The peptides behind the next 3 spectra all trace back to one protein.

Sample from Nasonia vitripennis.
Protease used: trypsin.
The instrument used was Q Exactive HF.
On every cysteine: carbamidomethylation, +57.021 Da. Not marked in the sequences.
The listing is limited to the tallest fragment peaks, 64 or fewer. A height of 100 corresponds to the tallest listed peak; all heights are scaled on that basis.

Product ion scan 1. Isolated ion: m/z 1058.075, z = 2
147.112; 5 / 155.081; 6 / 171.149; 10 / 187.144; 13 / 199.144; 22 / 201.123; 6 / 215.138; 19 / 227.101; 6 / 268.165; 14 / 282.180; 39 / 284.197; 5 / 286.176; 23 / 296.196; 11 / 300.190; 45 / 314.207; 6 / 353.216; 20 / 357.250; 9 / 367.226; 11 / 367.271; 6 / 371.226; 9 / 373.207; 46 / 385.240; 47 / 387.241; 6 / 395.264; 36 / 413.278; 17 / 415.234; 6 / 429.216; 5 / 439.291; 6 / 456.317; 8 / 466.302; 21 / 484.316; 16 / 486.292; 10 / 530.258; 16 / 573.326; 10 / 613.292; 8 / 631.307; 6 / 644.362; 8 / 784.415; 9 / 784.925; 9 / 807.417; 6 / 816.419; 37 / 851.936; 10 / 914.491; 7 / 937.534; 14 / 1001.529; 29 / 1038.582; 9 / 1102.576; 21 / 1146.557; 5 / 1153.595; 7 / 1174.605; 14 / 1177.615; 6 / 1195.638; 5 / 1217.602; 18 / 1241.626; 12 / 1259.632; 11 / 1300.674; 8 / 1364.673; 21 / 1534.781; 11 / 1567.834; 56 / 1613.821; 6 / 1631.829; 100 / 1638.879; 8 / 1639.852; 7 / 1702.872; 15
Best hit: VVTIAPGLFDTPM(ox)LASLPEK - confident, 99%
Peak assignments:
- y1, 147.112
- internal PG, 155.081
- a2, 171.149
- internal TI-CO, 187.144
- b2, 199.144
- internal VT, 201.123
- internal TI, 215.138
- internal PE, 227.101
- internal PGL, 268.165
- b3-H2O, 282.180
- internal TIA, 286.176
- internal VTI-H2O, 296.196
- b3, 300.190
- internal VTI, 314.207
- y3, 373.207
- b4-H2O, 395.264
- b4, 413.278
- internal PGLF, 415.234
- internal PM(ox)LA, 429.216
- a5, 456.317
- b5-H2O, 466.302
- b5, 484.316
- y4, 486.292
- internal PGLFD, 530.258
- y5, 573.326
- internal PGLFDT, 631.307
- y6, 644.362
- y15-CH4SO^2, 784.415
- y15-H2O^2, 807.417
- y15^2, 816.419
- y16^2, 851.936
- y9-CH4SO, 937.534
- y9, 1001.529
- y10-CH4SO, 1038.582
- y10, 1102.576
- y11, 1217.602
- y12-CH4SO, 1300.674
- y12, 1364.673
- y14, 1534.781
- y15-CH4SO, 1567.834
- y15-H2O, 1613.821
- y15, 1631.829
- y16-CH4SO, 1638.879
- y16, 1702.872

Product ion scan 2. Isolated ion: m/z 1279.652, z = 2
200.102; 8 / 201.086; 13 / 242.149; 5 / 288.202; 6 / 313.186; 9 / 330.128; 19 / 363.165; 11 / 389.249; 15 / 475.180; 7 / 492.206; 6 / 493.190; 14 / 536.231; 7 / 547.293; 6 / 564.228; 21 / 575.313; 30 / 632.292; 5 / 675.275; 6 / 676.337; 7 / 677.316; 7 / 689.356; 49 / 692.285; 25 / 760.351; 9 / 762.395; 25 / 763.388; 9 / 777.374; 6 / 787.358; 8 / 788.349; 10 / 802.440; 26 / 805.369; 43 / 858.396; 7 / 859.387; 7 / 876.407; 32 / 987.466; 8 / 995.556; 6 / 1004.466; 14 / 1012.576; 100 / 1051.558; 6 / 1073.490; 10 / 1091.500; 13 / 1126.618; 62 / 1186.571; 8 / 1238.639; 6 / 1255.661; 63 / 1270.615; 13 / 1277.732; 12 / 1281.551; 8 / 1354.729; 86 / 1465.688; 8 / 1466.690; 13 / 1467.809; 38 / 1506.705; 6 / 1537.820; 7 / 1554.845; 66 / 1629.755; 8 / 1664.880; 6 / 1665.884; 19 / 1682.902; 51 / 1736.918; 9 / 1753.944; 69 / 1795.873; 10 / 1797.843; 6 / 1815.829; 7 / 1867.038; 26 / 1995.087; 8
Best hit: AEEYAQLAQSIVENPLLNGETIR - probable, 90%
Peak assignments:
- internal AQ, 200.102
- b2, 201.086
- internal QL, 242.149
- y2, 288.202
- internal AQL, 313.186
- b3, 330.128
- internal YAQ, 363.165
- y3, 389.249
- b4-H2O, 475.180
- internal EYAQ, 492.206
- b4, 493.190
- a5, 536.231
- b5, 564.228
- y5, 575.313
- y6, 689.356
- b6, 692.285
- a7, 777.374
- b7-H2O, 787.358
- b7-NH3, 788.349
- y7, 802.440
- b7, 805.369
- b8-H2O, 858.396
- b8-NH3, 859.387
- b8, 876.407
- y9-NH3, 995.556
- b9, 1004.466
- y9, 1012.576
- b10-H2O, 1073.490
- b10, 1091.500
- y10, 1126.618
- b11-H2O, 1186.571
- y11-NH3, 1238.639
- y11, 1255.661
- y12, 1354.729
- y13, 1467.809
- y14-NH3, 1537.820
- y14, 1554.845
- y15-H2O, 1664.880
- y15-NH3, 1665.884
- y15, 1682.902
- y16-NH3, 1736.918
- y16, 1753.944
- y17, 1867.038
- y18, 1995.087

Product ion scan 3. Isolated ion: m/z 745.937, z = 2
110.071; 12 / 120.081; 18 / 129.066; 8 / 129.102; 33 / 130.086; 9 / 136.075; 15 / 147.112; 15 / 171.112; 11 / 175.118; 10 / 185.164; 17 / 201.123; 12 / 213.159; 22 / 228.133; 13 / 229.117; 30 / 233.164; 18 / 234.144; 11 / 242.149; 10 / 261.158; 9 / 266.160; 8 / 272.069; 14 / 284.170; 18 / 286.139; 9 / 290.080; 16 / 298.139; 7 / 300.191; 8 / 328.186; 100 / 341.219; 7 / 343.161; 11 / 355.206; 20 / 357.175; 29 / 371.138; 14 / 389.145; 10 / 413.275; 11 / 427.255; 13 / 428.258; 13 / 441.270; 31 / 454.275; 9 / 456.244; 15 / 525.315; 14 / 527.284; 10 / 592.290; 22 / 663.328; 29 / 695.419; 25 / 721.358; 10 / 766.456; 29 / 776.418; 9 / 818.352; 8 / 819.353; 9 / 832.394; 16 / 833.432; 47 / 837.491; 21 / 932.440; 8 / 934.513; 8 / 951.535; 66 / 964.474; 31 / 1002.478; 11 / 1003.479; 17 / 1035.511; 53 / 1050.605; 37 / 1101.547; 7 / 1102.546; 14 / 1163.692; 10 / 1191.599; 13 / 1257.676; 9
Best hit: LDVLVNAAGIAVAHK - confident, 99%
Peak assignments:
- imm H, 110.071
- internal AG, 129.066
- y1-H2O, 129.102
- y1-NH3, 130.086
- y1, 147.112
- internal GI, 171.112
- internal VL-CO, 185.164
- a2, 201.123
- internal VL, 213.159
- b2, 229.117
- internal AGI, 242.149
- y2-H2O, 266.160
- y2, 284.170
- a3, 300.191
- b3, 328.186
- internal GIAV, 341.219
- y3, 355.206
- a4, 413.275
- internal DVLV, 427.255
- b4, 441.270
- y4, 454.275
- y5, 525.315
- y7, 695.419
- y8, 766.456
- y9, 837.491
- y10-NH3, 934.513
- y10, 951.535
- y11, 1050.605
- y12, 1163.692
Probable second peptide in the scan: ADIGVAMGIAGSDVSK, 2+, precursor 745.88. Ions: y2 234.144, b4 357.175, b5 456.244, b6 527.284, y6 592.290, y7 663.328, y8 776.418, y9 833.432, y10 964.474, y11 1035.511, y13 1191.599

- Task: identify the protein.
  3-hydroxyacyl-CoA dehydrogenase type-2 (100114736, A0A7M7G9I7).

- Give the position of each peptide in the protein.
  LDVLVNAAGIAVAHK (79-93), VVTIAPGLFDTPMLASLPEK (187-206), AEEYAQLAQSIVENPLLNGETIR (224-246).

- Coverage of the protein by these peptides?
  The peptides cover 58 of the 255 residues, i.e. 23%.